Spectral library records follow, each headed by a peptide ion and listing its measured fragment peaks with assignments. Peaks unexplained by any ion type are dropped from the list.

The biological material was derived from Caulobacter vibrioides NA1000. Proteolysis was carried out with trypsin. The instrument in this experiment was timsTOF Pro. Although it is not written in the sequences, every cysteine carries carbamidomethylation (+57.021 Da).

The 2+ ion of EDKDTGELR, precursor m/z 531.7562
288.20 (25) [y2+]
345.18 (2) [a3+]
355.16 (3) [b3-H2O+]
373.17 (3) [b3+]
401.21 (2) [y7-NH3++]
417.25 (8) [y3+]
470.19 (19) [b4-H2O+]
474.27 (43) [y4+]
575.32 (60) [y5+]
589.25 (8) [b5+]
628.25 (3) [b6-H2O+]
673.31 (9) [y6-NH3+]
690.34 (100) [y6+]
818.44 (46) [y7+]
933.46 (25) [y8+]
1062.51 (95) [precursor+]
Est. probability: 99%

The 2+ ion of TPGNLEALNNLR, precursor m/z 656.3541
269.13 (36) [int(PGN)]
342.18 (6) [a4+]
353.15 (8) [b4-NH3+]
370.17 (9) [b4+]
382.21 (12) [int(PGNL)]
465.24 (14) [b5-H2O+]
466.23 (15) [b5-NH3+]
516.29 (16) [y4+]
594.28 (8) [b6-H2O+]
597.32 (19) [y11-NH3++]
612.30 (18) [b6+]
629.38 (47) [y5+]
683.33 (12) [b7+]
700.41 (79) [y6+]
811.44 (9) [y7-H2O+]
812.43 (14) [y7-NH3+]
829.45 (56) [y7+]
942.53 (33) [y8+]
1113.60 (19) [y10+]
1210.65 (100) [y11+]
Est. probability: 99%

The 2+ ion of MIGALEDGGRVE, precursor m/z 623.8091
217.14 (19) [a2+]
242.15 (6) [int(IGA)]
245.13 (12) [b2+]
302.15 (27) [b3+]
345.19 (8) [a4+]
358.16 (4) [int(LED)]
373.19 (24) [b4+]
458.28 (7) [a5+]
460.25 (3) [y4+]
486.28 (5) [b5+]
499.26 (5) [y5-H2O+]
500.75 (6) [b10++]
517.27 (35) [y5+]
558.29 (5) [y11++]
614.80 (8) [precursor-H2O++]
632.30 (68) [y6+]
743.33 (6) [y7-H2O+]
761.34 (73) [y7+]
874.42 (56) [y8+]
945.46 (18) [y9+]
1002.48 (100) [y10+]
1115.56 (20) [y11+]
1246.60 (53) [precursor+]
Est. probability: 99%